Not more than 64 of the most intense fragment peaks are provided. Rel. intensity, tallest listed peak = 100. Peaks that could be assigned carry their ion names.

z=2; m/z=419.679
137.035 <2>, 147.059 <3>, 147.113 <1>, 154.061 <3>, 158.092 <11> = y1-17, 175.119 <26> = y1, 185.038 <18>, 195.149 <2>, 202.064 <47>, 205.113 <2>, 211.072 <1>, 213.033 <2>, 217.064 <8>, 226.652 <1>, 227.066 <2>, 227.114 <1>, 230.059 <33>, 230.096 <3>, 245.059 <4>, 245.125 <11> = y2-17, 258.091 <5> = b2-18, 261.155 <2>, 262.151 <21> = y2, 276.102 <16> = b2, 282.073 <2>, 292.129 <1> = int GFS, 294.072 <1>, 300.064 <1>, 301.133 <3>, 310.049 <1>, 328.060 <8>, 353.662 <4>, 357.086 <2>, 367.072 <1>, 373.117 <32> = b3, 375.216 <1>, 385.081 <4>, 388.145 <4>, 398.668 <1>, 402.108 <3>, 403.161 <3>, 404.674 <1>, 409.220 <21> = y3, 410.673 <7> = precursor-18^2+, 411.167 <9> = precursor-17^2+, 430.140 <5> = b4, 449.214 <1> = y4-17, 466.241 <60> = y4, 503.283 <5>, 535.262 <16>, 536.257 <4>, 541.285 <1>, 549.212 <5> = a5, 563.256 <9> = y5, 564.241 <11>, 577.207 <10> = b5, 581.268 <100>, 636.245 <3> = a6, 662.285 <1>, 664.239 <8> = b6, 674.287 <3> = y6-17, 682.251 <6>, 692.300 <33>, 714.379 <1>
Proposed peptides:
#1 M[Oxidation]QN[Ammonia-loss]GFSR: 0.90
Modified residues: oxidation on M1 and ammonia loss on N3; Chemical formula: C34H51N11O12S; Monoisotopic mass: 837.3439 Da; Intensity explained: 42%; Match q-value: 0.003; From protein: Nibrin (NBN, O60934); Position in protein: 83-89; Species: Homo sapiens; Neutral mass: 837.343 Da

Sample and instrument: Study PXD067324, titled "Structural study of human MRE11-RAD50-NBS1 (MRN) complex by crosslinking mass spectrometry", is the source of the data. Material from Homo sapiens was analysed. Conditions of this sample: material: purified recombinant MRN complex with ATM and DNA; strain: Expi293F (expression host); treatment: BS3 crosslinking with 80 bp dsDNA, ATP and ATM; extract: in-gel trypsin digest. Digestion: trypsin. MS/MS acquired on Orbitrap Exploris 480. Fragment m/z values are singly charged equivalents where a charge could be assigned, and as recorded otherwise.